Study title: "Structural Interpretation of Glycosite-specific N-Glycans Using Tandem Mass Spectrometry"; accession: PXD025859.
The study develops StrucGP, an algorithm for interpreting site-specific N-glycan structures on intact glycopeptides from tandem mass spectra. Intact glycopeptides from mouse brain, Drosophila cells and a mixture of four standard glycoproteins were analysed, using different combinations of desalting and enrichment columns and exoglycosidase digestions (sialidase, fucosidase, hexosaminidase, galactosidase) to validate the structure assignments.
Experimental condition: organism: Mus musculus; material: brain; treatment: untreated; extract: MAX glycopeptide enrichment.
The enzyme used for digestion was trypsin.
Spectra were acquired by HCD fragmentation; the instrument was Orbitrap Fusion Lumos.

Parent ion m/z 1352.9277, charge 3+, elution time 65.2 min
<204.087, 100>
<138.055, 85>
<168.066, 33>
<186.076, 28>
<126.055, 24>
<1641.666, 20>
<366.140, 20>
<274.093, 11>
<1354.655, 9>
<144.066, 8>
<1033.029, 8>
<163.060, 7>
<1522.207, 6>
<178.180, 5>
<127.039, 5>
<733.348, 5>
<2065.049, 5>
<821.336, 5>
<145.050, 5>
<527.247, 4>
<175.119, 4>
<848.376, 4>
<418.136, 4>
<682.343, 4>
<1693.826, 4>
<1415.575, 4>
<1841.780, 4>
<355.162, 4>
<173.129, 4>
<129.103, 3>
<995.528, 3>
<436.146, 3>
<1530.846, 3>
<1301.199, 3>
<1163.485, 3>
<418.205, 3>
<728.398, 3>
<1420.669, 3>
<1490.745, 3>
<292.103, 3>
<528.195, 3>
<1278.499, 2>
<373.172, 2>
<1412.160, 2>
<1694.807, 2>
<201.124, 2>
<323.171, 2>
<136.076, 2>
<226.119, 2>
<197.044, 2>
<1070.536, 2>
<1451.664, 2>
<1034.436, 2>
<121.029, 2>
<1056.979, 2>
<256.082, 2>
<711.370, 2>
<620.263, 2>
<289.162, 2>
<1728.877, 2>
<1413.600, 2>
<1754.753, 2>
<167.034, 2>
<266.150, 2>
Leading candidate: TVNSLNVSAISIPEHDEADDISDENR with an N-glycan of about 1216 Da, composition not settled
Certainty: 90%
Assigned peaks:
175.119	y1
289.162	y2
418.205	y3
620.263	y5
733.348	y6
848.376	y7
1034.436	y9
1163.485	y10
1278.499	y11
1415.575	y12
1641.666	y14
821.336	y14++
1754.753	y15
1841.780	y16
1056.979	y19++
201.124	b2
728.398	b7
711.370	b7-NH3
173.129	a2
138.055	oxonium HexNAc fragment
144.066	oxonium HexNAc fragment
168.066	oxonium HexNAc-2H2O
186.076	oxonium HexNAc-H2O
204.087	oxonium HexNAc
366.140	oxonium HexHexNAc
528.195	oxonium Hex2HexNAc
1420.669	Y0++
1522.207	Y1++